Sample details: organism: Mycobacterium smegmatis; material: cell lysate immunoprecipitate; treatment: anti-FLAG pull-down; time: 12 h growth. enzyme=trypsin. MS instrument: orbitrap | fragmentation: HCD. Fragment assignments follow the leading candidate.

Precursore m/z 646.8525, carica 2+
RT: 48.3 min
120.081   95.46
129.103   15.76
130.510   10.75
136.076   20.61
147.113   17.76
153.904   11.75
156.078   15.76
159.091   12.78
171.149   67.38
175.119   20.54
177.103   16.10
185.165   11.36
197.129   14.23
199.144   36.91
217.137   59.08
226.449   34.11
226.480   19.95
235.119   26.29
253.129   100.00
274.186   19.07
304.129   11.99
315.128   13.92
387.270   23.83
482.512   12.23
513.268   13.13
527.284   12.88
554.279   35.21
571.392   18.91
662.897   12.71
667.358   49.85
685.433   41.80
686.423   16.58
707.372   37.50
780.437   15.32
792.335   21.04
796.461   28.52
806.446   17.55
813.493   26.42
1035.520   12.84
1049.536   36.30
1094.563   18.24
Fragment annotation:
m/z 156.078: y1+
m/z 171.149: a2+
m/z 199.144: b2+
m/z 235.119: y2-H2O+
m/z 253.129: y2+
m/z 315.128: ENA internal
m/z 513.268: b5+
m/z 554.279: y5+
m/z 667.358: y6+
m/z 780.437: y7+
m/z 796.461: b8+
m/z 1094.563: y10+
Shortlist: {"VVENAIIGMLPH": 0.99}
PTMs: none
Calculated monoisotopic mass: 1291.6958 Da
Precursor mass error: -4.2 ppm
Matched intensity: 38%
Bonds covered: 7 of 11
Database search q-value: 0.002
Cleavage: one end was not made by the enzyme
Residues the ladder does not order: E3-A5, M9-L10